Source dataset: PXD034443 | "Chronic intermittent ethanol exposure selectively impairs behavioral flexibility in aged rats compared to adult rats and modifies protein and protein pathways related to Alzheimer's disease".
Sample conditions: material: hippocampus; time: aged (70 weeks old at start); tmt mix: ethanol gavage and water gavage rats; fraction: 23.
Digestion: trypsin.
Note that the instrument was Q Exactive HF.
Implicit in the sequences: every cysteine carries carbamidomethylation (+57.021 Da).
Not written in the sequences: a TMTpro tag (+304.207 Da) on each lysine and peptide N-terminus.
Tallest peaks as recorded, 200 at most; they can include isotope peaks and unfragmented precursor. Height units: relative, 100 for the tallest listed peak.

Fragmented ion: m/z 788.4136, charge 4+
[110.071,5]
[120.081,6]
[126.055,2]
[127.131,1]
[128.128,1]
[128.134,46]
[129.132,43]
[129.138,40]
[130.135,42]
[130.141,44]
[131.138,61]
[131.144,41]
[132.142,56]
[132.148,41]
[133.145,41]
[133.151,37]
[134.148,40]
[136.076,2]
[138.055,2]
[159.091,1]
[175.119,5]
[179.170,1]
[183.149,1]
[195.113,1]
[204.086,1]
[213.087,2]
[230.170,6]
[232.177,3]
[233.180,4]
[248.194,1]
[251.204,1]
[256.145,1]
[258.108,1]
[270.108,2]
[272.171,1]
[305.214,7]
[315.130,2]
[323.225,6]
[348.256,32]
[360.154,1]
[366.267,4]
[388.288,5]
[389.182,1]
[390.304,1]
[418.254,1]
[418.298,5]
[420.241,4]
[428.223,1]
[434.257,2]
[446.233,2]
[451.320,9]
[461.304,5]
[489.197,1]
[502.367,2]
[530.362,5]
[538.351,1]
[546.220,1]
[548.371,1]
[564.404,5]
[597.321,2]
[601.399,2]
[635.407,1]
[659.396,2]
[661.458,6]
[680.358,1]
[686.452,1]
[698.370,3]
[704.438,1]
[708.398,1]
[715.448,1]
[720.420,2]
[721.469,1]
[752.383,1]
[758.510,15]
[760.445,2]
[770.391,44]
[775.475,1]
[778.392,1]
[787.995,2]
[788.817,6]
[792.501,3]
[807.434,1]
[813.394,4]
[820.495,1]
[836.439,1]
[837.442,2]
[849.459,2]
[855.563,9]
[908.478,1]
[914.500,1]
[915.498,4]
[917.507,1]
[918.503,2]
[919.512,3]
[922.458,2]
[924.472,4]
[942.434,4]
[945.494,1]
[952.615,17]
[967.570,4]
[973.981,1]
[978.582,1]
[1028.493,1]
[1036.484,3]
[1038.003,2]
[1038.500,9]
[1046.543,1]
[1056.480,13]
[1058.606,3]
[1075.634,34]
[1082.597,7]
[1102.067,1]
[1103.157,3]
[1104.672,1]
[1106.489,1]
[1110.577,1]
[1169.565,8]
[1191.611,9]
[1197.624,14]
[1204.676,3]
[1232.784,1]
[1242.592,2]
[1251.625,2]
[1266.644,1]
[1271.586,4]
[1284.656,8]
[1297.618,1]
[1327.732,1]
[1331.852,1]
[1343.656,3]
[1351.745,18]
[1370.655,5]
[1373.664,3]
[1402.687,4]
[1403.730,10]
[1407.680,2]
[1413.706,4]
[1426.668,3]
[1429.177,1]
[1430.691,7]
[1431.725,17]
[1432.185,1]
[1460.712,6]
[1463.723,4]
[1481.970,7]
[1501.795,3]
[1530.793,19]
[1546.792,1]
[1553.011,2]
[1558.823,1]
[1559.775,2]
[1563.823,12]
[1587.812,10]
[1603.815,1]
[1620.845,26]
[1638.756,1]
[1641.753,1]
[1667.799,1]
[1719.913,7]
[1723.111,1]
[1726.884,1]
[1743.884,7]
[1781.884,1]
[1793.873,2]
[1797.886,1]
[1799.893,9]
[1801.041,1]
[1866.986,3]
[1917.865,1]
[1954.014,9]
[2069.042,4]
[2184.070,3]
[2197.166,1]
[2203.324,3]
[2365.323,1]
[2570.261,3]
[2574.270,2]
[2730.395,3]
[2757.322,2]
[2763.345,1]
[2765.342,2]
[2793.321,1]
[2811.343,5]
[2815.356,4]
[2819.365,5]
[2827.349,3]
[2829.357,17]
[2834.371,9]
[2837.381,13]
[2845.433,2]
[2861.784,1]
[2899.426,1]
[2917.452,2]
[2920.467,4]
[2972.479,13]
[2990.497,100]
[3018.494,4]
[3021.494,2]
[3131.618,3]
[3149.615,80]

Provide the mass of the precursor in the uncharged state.
Neutral mass: 3149.625 Da; formula: (m/z − 1.00728) × 4.

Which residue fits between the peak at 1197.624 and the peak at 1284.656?
A residue mass of 87.032, that of serine (S), matches the observed gap of 87.032.

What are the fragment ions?
120.081 is Imm-F, 127.131 is reporter, 128.128 is reporter, 128.134 is reporter, 129.132 is reporter, 129.138 is reporter, 130.135 is reporter, 130.141 is reporter, 131.138 is reporter, 131.144 is reporter, 132.142 is reporter, 132.148 is reporter, 133.145 is reporter, 133.151 is reporter, 134.148 is reporter, 159.091 is Imm-W, 175.119 is y1, 270.108 is int. GPD, 305.214 is cleaved tag, 360.154 is int. PDF, 420.241 is b1, 489.197 is int. PDFE, 704.438 is y3-NH3, 721.469 is y3, 775.475 is y4-NH3, 778.392 is int. KDDN[Deamidated], 792.501 is y4, 967.570 is b3, 973.981 is b12²⁺, 978.582 is y5, 1038.500 is b13²⁺, 1058.606 is y6-NH3, 1075.634 is y6, 1082.597 is b4, 1197.624 is b5, 1204.676 is y7, 1266.644 is b6-H2O, 1284.656 is b6, 1351.745 is y8, 1403.730 is a7, 1413.706 is b7-H2O, 1431.725 is b7, 1530.793 is b8, 1546.792 is y10-NH3, 1563.823 is y10, 1587.812 is b9, 1603.815 is y11-NH3, 1620.845 is y11, 1719.913 is y12, 1781.884 is b11-H2O, 1799.893 is b11, 1866.986 is y13, 1954.014 is y14, 2069.042 is y15, 2184.070 is y16

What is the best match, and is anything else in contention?
DKDDN[Deamidated]SFVGPDFEPWANKR [0.99]